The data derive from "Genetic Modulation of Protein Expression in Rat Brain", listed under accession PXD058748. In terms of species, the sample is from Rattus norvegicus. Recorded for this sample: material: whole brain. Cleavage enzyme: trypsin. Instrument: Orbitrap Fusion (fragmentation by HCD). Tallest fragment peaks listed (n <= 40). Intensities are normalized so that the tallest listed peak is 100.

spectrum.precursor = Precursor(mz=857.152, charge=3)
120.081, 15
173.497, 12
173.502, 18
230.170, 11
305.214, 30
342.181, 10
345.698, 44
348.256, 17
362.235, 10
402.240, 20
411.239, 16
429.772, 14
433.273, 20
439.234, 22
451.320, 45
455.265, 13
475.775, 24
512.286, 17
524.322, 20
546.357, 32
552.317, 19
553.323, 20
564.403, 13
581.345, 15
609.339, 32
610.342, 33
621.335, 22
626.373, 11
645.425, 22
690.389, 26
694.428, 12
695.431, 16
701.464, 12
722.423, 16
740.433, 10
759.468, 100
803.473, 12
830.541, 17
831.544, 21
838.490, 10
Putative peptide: (tmtpro)-TFHIFYQLLSGAGEHLK(tmtpro)
Probability correct: 0.99
Mods: a TMTpro tag on the N-terminus and a TMTpro tag on K17
Matched intensity: 31%
Backbone bonds with an ion: 7 of 16
Stretches of unproven order: T1-H3, Y6-Q7, L8-E14
Matched peaks: y_1+ = 451.320; y_2+ = 564.403; y_3+ = 701.464; b_3+ = 690.389; b_3++ = 345.698; b_4+ = 803.473; b_4++ = 402.240; b_5++ = 475.775; b_7++ = 621.335; imm(F) = 120.081; intact tag = 305.214